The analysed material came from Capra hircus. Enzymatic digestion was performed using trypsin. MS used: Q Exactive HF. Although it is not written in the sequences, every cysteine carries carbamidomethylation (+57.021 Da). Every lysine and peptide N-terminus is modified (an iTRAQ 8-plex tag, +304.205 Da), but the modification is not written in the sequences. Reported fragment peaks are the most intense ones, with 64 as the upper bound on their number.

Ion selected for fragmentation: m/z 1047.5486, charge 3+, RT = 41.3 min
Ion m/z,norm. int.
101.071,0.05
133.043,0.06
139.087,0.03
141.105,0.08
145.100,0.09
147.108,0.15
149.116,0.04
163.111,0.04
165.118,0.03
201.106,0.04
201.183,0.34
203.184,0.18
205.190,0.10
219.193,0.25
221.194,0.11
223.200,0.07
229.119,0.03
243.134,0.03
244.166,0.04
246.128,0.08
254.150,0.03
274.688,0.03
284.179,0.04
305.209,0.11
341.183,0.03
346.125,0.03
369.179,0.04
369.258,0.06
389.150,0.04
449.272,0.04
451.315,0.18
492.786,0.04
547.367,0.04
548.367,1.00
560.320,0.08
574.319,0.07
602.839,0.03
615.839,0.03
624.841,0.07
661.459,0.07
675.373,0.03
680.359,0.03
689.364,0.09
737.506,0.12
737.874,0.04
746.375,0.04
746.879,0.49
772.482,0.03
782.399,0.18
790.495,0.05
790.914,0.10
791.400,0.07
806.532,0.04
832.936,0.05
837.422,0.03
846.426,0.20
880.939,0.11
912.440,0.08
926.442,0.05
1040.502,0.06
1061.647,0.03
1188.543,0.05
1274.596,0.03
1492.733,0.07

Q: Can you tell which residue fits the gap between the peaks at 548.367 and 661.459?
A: The observed gap, 113.092, agrees with the residue mass of leucine or isoleucine (L/I), 113.084.

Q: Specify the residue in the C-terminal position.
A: K (lysine).

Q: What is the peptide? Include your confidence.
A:
1. KCSYTEDAQCIDGTIEIPK (confidence 0.99)

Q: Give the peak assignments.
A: 548.367 [y2], 746.879 [b7++], 846.426 [b9++], 451.315 [y1], 782.399 [b8++], 737.506 [b1], 305.209 [tag ion], 689.364 [b6++], 661.459 [y3], 574.319 [b4++], 624.841 [b5++], 1492.733 [b7], 133.043 [Imm-C(cam)], 369.258 [b1++], 1040.502 [b12++], 790.495 [y4], 926.442 [b10++], 101.071 [Imm-Q], 737.874 [b7-H2O++], 492.786 [b3++], 449.272 [b2++], 243.134 [int. IE], 346.125 [int. TED], 229.119 [int. ID], 680.359 [b6-H2O++], 772.482 [y4-H2O], 615.839 [b5-H2O++], 1061.647 [y7], 837.422 [b9-H2O++], 274.688 [y2++]

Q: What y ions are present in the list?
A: y1, y2, y3, y4 and y7.

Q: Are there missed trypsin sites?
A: It contains 1, located after K1.